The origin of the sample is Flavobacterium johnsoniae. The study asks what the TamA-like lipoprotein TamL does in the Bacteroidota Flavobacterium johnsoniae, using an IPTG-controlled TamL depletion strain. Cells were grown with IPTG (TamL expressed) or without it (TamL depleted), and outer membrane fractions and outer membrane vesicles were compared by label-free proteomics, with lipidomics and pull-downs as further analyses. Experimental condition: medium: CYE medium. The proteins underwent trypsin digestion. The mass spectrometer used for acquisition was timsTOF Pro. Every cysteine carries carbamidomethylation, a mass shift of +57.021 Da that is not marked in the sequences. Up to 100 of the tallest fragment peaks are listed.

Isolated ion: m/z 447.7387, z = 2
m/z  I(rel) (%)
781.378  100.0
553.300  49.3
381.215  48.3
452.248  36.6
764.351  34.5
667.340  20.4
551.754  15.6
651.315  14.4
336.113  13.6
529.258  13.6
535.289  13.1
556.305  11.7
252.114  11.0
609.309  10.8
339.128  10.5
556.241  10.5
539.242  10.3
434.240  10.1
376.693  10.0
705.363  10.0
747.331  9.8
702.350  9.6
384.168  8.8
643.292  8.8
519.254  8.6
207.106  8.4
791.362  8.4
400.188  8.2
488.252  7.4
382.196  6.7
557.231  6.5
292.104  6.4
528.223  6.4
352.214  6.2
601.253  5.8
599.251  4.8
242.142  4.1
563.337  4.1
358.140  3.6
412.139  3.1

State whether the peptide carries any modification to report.
No, there is none to report.

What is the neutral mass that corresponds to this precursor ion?
893.463 Da, the result of (m/z minus 1.00728) times 2.

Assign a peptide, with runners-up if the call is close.
1. INNTASFK (confidence 99%)

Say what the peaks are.
381.215 [y3]; 452.248 [y4]; 553.300 [y5]; 667.340 [y6]; 781.378 [y7]; 434.240 [y4-H2O]; 535.289 [y5-H2O]; 764.351 [y7-NH3]; 382.196 [y7-H2O++]

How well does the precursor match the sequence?
The calculated m/z equals 447.7376; accordingly, the error equals +2.4 ppm.

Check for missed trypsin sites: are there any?
No missed cleavages.